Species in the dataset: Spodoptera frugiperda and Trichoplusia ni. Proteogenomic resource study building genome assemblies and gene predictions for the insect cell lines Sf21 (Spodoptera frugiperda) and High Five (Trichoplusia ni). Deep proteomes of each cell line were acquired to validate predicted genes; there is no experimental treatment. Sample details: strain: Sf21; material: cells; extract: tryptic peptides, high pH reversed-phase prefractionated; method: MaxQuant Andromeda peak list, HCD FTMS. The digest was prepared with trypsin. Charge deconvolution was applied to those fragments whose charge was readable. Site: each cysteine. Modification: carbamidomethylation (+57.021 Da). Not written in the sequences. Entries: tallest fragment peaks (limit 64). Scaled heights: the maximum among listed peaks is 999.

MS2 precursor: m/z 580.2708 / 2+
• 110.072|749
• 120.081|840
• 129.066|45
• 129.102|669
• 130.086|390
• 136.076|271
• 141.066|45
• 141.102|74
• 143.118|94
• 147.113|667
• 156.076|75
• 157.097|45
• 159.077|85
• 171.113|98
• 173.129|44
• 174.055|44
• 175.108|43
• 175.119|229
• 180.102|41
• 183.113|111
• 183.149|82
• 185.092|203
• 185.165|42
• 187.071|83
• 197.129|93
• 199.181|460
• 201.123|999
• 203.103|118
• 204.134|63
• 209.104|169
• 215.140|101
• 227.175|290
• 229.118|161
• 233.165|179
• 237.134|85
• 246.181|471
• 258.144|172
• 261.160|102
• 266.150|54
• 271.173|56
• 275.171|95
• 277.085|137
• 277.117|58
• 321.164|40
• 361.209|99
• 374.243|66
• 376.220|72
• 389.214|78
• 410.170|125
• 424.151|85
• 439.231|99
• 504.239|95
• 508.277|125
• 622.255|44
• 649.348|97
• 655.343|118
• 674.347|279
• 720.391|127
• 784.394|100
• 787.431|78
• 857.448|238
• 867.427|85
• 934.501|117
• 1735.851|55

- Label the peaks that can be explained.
  147.113 (y(1) +K), 246.181 (y(2) +V), 361.209 (y(3) +D), 508.277 (y(4) +F), 655.343 (y(5) +F), 784.394 (y(6) +E), 229.118 (b(2) +DL), 129.102 (y(1)-H2O), 130.086 (y(1)-NH3), 867.427 (y(7)-CH4SO), 201.123 (a(2)), 410.170 (int FFD), 424.151 (int M[Oxidation]EF), 120.081 (imm F)

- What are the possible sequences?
  DLM[Oxidation]EFFDVK [0.99]

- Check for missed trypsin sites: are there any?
  No, none.

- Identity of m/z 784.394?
  That peak, m/z 784.394, is y(6): the last 6 residues (EFFDVK), charge 1+.

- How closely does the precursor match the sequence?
  The theoretical m/z is 580.2706, which gives an error of +0.3 ppm.